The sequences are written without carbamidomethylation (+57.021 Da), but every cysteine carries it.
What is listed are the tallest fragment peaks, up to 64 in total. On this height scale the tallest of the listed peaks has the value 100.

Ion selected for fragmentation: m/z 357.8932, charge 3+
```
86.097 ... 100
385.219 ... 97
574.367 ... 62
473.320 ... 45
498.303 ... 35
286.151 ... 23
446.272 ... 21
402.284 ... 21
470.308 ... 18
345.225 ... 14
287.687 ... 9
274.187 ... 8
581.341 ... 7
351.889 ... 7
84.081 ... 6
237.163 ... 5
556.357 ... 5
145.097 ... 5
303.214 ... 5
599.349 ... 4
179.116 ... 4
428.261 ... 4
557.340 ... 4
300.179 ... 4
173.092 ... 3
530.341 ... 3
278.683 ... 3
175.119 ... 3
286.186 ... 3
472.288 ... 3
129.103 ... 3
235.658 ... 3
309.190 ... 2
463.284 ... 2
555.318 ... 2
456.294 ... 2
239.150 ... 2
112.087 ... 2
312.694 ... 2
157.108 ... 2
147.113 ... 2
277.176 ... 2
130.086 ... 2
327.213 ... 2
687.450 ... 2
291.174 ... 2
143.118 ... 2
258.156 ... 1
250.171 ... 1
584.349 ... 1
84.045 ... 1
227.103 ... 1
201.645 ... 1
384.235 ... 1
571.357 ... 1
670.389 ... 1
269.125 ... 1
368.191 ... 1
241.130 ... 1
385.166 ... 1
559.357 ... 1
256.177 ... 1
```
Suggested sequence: REVITAVRK
Confidence: 0.99
Alternatives: n/a
Molecular formula: C46H86N16O13; Calculated mass: 1070.6560 Da; Error: +1.6 ppm; Share of listed intensity explained: 86%; Backbone bonds with an ion: 7 of 8; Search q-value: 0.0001; From protein: Collagen alpha-3(VI) chain (COL6A3, P12111); Residues: 506-514; Protein's organism: Homo sapiens; Precursor neutral mass: 1070.658 Da; Order taken from the database: R1-E2
Fragment annotation: 147.11 y1, 303.21 y2, 402.28 y3, 201.65 y3++, 473.32 y4, 237.16 y4++, 574.37 y5, 287.69 y5++, 687.45 y6, 286.15 b2, 385.22 b3, 498.30 b4, 599.35 b5, 300.18 b5++, 670.39 b6, 463.28 b8++, 129.10 y1-H2O, 130.09 y1-NH3, 286.19 y2-NH3, 456.29 y4-NH3, 556.36 y5-H2O, 557.34 y5-NH3, 278.68 y5-H2O++, 269.13 b2-NH3, 368.19 b3-NH3, 581.34 b5-H2O, 291.17 b5-H2O++, 258.16 a2, 470.31 a4, 571.36 a5, 351.89 precursor-H2O+++, 145.10 int. TA-CO, 173.09 int. TA, 256.18 int. VR, 327.21 int. AVR, 428.26 int. TAVR, 84.05 immonium E-H2O, 84.08 immonium K-NH3, 86.10 immonium L/I, 112.09 immonium R-NH3

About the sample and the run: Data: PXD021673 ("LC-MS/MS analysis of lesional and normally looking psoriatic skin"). This sample is of Homo sapiens origin. The sample: material: healthy skin; clinical group: healthy volunteer. The proteins had been digested by trypsin. Instrument: Q Exactive (fragmentation by HCD).